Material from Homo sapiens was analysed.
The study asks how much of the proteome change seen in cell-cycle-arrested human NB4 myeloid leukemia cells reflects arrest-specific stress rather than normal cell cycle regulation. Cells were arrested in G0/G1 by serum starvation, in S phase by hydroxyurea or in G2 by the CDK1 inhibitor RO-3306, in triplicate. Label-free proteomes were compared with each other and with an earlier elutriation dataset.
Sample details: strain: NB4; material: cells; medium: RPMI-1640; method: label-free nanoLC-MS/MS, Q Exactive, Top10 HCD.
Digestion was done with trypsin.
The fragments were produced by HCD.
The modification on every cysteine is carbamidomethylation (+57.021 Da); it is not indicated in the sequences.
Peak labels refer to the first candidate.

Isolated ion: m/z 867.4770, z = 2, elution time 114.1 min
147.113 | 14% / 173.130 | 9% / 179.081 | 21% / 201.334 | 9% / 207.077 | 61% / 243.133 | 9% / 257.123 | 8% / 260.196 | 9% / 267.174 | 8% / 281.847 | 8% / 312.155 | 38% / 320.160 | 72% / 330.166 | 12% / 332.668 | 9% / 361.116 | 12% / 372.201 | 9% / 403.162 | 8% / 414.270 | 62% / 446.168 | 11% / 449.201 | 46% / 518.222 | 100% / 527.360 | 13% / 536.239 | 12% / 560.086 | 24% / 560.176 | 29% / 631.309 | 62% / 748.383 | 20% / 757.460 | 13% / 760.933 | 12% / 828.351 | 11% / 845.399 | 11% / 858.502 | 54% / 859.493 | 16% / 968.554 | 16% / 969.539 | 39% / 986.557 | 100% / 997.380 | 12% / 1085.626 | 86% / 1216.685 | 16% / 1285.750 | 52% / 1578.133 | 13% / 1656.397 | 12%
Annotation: 147.113 = y1 +K, 260.196 = y2 +I, 757.460 = y6, 858.502 = y7 +T, 986.557 = y8 +Q, 1085.626 = y9 +V, 1285.750 = y11 +SL, 207.077 = b1 +(carb)-Y, 320.160 = b2 +L, 449.201 = b3 +E, 536.239 = b4 +S, 748.383 = b6 +LV, 968.554 = y8-H2O, 969.539 = y8-NH3, 518.222 = b4-H2O, 631.309 = b5-H2O, 179.081 = a1, 243.133 = int LE, 257.123 = int QQ, 312.155 = int LES-H2O, 330.166 = int LES
Assignment: (carb)-YLESLVQTQQQLIK
ID confidence: very high
Close rivals: none in contention
Explained intensity: 73%
Species: Homo sapiens
Observed mass: 1732.939 Da
Order not fixed by the main ion series: Q9-L12